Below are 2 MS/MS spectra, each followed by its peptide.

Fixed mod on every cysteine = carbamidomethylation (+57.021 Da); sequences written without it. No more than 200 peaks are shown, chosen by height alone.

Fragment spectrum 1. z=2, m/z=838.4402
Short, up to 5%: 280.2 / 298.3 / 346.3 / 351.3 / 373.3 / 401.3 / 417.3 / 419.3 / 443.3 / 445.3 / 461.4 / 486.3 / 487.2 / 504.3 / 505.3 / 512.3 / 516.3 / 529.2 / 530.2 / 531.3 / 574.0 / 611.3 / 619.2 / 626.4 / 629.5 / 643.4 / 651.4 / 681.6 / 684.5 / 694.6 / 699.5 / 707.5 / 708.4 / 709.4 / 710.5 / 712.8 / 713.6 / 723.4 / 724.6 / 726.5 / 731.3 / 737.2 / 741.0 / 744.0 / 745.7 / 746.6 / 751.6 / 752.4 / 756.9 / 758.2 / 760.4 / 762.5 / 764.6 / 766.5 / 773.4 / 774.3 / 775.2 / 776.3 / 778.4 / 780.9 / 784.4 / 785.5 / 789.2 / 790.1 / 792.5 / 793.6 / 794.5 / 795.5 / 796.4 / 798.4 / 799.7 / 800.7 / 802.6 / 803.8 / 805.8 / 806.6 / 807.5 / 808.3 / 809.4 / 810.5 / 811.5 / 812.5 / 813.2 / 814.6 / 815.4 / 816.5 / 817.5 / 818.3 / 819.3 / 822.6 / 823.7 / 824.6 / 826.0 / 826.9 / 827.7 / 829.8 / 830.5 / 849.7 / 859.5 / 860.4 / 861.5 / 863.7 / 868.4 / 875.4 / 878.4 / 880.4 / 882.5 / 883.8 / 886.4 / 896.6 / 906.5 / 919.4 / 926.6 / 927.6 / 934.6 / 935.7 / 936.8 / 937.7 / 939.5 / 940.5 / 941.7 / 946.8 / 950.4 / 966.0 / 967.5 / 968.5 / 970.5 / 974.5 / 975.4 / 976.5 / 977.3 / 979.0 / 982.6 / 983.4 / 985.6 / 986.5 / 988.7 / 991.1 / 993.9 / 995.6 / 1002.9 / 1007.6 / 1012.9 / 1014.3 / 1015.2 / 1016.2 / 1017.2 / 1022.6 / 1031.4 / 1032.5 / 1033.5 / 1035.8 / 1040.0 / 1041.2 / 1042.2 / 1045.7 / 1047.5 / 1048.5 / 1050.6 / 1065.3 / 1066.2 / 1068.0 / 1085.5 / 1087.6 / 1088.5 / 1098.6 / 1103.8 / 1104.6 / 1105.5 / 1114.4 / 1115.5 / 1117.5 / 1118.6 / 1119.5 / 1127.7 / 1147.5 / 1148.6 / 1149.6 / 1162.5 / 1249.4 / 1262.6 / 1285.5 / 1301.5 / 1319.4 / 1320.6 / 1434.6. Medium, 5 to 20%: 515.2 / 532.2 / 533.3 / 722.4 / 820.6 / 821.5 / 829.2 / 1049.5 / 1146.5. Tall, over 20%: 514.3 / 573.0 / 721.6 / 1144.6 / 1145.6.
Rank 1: YAPSIPPQNFTALTR 90%
Modifications: none | Elemental formula: C77H118N20O22 | Intensity explained: 48% | Order taken from the database: Y1-A2, P3-I5, P6-R15
Peak labels:
m/z 401.3: b4-H2O
m/z 504.3: a5
m/z 514.3: b5-H2O
m/z 515.2: b5-H2O isotope
m/z 532.2: b5
m/z 533.3: b5 isotope
m/z 573.0: y10^2+
m/z 721.6: y13^2+
m/z 829.2: prec-H2O^2+
m/z 1144.6: y10
m/z 1145.6: y10 isotope

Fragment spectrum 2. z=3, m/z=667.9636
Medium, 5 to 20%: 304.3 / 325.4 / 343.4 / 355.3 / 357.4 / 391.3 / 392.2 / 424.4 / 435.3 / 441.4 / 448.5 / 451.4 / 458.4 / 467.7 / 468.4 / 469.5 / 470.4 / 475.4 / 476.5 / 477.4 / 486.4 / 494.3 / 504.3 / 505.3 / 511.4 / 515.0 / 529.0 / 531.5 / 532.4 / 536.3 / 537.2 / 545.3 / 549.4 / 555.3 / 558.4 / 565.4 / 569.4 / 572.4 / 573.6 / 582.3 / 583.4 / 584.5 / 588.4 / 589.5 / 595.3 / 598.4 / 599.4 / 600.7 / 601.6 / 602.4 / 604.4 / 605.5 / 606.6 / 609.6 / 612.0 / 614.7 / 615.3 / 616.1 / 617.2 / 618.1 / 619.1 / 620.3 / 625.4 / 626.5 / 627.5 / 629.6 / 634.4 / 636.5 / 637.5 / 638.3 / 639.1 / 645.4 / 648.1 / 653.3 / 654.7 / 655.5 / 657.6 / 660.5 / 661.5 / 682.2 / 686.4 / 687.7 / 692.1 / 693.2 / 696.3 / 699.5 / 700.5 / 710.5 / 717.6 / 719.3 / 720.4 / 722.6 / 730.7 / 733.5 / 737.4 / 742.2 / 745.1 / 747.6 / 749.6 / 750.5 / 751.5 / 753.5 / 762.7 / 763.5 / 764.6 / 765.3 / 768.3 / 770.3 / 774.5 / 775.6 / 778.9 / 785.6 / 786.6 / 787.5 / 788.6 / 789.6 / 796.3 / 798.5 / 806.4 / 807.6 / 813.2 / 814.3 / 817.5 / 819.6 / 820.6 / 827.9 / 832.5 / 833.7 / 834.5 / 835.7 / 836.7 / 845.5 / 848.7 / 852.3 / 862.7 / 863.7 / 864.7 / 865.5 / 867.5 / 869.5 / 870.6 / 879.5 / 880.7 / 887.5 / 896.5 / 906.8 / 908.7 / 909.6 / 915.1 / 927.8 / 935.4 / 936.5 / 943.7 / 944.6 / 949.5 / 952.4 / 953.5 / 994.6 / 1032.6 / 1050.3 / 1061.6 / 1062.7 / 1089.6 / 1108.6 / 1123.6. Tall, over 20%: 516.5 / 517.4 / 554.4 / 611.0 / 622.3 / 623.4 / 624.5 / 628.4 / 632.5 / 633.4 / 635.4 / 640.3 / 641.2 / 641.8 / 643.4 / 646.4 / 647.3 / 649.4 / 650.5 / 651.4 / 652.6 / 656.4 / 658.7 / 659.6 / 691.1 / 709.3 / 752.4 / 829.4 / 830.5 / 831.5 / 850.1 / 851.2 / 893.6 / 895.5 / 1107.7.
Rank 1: SPCALVASTYGWSGNM(ox)ER 99%
Modifications: oxidation on M16 | Elemental formula: C84H128N24O29S2 | Intensity explained: 15% | Order taken from the database: S1-C3, A4-V6, S8-T9, E17-R18
Peak labels:
m/z 304.3: y2
m/z 451.4: y3
m/z 558.4: y9^2+
m/z 565.4: y4
m/z 622.3: y5
m/z 623.4: y5 isotope
m/z 628.4: b6
m/z 647.3: b12^2+
m/z 691.1: b13^2+
m/z 699.5: b7
m/z 709.3: y6
m/z 710.5: y6 isotope
m/z 719.3: b14^2+
m/z 829.4: y15^2+
m/z 887.5: b9
m/z 895.5: y7
m/z 896.5: y7 isotope
m/z 952.4: y8
m/z 953.5: y8 isotope

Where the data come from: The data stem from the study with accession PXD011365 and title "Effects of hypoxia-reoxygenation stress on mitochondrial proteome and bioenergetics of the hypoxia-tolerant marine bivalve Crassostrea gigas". The material is from Magallana gigas. Recorded for this sample: material: gill mitochondria; extract: phosphoprotein-enriched mitochondrial proteins. Cleaved with trypsin. Fragment tolerance: 0.5 m/z.